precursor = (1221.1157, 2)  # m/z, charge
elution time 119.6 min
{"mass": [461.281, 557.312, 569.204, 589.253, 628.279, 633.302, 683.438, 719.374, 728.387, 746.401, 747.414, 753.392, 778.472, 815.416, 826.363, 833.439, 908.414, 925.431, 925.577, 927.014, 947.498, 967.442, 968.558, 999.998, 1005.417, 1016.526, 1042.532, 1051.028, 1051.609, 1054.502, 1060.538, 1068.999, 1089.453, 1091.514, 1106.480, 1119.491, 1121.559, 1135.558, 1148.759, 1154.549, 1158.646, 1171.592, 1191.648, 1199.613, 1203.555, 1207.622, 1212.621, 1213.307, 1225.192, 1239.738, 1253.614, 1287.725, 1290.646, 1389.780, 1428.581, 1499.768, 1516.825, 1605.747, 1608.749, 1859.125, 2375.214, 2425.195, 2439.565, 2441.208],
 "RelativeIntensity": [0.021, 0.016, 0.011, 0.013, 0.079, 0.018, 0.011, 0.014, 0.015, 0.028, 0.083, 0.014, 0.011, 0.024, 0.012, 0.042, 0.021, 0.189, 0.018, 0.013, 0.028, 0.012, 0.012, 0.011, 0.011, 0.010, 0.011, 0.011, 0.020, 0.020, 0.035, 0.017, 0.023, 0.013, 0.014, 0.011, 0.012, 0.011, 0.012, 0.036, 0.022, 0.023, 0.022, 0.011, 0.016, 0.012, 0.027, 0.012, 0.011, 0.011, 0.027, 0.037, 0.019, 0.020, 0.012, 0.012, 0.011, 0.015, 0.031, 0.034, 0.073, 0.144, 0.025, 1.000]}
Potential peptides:
1. LLDFGSLSNLQVTQPTVGM(+31.99)NFK | outside chance, 30%
2. other | favoured, 70%
Neutral mass: 2440.217 Da
Interpreted peaks: 925.431 y8 | 628.279 y5 | 833.439 b8 | 1154.549 y10 | 947.498 b9 | 746.401 b7 | 1212.621 precursor-NH3^2 | 1253.614 y11 | 815.416 b8-H2O | 1171.592 b11-NH3 | 908.414 y8-NH3 | 728.387 b7-H2O | 1499.768 b14-NH3 | 1516.825 b14

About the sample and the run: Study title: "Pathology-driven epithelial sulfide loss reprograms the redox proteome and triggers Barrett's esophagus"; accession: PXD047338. Sample species: Homo sapiens. Recorded for this sample: material: esophageal biopsy. The proteins underwent trypsin digestion. Measured on timsTOF Pro 2.